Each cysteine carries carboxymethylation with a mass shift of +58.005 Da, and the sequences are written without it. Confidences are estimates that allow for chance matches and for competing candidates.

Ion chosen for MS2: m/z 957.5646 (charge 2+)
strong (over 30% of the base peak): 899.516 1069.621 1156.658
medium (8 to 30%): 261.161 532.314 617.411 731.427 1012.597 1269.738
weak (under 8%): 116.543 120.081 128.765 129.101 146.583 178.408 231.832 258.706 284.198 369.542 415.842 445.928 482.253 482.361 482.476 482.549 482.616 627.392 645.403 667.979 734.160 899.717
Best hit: FLLTGLLSGLPAPQFAIR
Assignment confidence: fairly high, 90%
Modifications: none | Molecular formula: C92H148N22O22 | Theoretical neutral mass: 1913.1139 Da | Error: +0.4 ppm | Explained intensity: 71% | Bonds covered: 8 of 17 | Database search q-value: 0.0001
Fragment matches:
Imm-F 120.081
b2 261.161
internal-GLL 284.198
b5 532.314
b6-H2O 627.392
b6 645.403
y6 731.427
y8 899.516
y9 1012.597
y10 1069.621
y11 1156.658
y12 1269.738

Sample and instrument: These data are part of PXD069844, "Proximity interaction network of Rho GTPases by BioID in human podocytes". This sample is of Homo sapiens origin. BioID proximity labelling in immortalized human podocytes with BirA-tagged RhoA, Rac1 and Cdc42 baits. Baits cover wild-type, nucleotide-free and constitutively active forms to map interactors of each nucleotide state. Conditions of this sample: material: immortalized podocytes, streptavidin pulldown; treatment: BioID bait Cdc42; genotype: wild type. Protease: trypsin. Source instrument: Orbitrap Fusion.